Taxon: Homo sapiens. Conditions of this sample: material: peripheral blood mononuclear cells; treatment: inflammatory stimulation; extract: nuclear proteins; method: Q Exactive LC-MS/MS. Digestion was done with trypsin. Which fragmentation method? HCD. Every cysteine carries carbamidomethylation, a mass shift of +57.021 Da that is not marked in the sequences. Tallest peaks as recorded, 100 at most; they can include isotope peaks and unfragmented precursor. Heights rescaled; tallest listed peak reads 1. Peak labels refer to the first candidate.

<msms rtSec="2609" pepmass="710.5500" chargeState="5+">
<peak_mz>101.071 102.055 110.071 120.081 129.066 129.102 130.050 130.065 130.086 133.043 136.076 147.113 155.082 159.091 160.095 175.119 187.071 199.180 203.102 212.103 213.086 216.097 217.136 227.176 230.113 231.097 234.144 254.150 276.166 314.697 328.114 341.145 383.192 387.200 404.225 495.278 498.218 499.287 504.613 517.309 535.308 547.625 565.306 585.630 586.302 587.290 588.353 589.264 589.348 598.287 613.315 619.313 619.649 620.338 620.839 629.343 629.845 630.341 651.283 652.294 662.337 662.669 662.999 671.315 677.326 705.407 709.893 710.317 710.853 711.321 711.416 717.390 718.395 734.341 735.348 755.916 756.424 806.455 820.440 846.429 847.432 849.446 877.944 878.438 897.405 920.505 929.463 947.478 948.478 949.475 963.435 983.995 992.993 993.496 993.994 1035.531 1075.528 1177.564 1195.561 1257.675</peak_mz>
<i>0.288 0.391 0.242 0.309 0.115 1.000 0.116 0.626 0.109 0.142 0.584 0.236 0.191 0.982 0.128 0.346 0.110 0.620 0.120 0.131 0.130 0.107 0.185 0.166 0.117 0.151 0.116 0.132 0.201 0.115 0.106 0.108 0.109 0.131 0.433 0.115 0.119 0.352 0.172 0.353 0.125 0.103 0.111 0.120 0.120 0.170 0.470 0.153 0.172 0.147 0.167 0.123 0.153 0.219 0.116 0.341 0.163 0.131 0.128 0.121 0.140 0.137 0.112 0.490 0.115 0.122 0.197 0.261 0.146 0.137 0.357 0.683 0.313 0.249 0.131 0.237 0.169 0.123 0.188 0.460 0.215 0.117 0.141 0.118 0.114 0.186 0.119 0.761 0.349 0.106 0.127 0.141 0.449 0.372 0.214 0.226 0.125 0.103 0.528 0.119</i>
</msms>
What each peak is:
- y1 +R, 175.119
- y2 +T, 276.166
- y3 +Q, 404.225
- y4 +I, 517.309
- y5 +A, 588.353
- y6 +E, 717.390
- y7 +E, 846.429
- y8 +T, 947.478
- y9 +Q, 1075.528
- y15++, 897.405
- b10, 1257.675
- b10++, 629.343
- b13++ +PGV, 755.916
- b14++ +E, 820.440
- b15++ +D, 877.944
- b15+++, 585.630
- b16+++ +T, 619.313
- b17++ +E, 992.993
- b17+++, 662.337
- y3-NH3, 387.200
- y8-H2O, 929.463
- b10-H2O++, 620.338
- b17-H2O++, 983.995
- b20-H2O++, 1177.564
- internal-PGV, 254.150
- internal-EPGV, 383.192
- internal-PGVED, 498.218
- Imm-Q, 101.071
- Imm-E, 102.055
- Imm-W, 159.091
- Imm-W isotope, 160.095
- b16+++ isotope, 619.649
- b10-H2O++ isotope, 620.839
- b10++ isotope, 629.845
- b17+++ isotope, 662.669
- b17+++ 2nd isotope, 662.999
- y6 isotope, 718.395
- b13++ isotope, 756.424
- y7 isotope, 847.432
- b15++ isotope, 878.438
- y8 isotope, 948.478
- y8 2nd isotope, 949.475
- b17++ isotope, 993.496
- b17++ 2nd isotope, 993.994
Best hit: RKKEIEESKEPGVEDTEWSNTQTEEAIQTR as its M+1 isotope [90%]
Cleavages seen: 15 of 29; Order not shown by the fragments: R1-E10, P11-V13, W18-T21